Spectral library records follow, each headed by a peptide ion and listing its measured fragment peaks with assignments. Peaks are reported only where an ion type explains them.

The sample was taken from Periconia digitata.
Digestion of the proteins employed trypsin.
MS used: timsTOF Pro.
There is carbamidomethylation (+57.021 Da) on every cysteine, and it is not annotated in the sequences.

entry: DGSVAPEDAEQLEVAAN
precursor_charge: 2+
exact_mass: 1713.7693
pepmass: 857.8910
mz: [341.143, 357.175, 359.151, 374.198, 402.194, 412.179, 413.163, 430.193, 485.229, 616.329, 638.270, 656.277, 670.266, 771.313, 842.346, 971.388, 1099.465, 1194.529, 1212.531, 1268.577, 1285.586, 1323.575, 1341.570, 1356.628, 1422.617, 1440.639, 1493.652, 1511.697, 1564.681, 1582.693]
rel: [128, 39, 88, 96, 50, 148, 29, 367, 37, 48, 38, 100, 71, 38, 144, 71, 88, 33, 207, 40, 242, 53, 832, 55, 54, 842, 78, 999, 101, 144]
label: ["b4-H2O", "y4-NH3", "b4", "y4", "a5", "b5-H2O", "internal-APED", "b5", "y5-H2O", "y6", "b7-H2O", "b7", "internal-PEDAEQ", "b8", "b9", "b10", "b11", "b12-H2O", "b12", "y12-NH3", "y12", "b13-H2O", "b13", "y13", "b14-H2O", "b14", "b15-H2O", "b15", "b16-H2O", "b16"]
Match confidence: 99%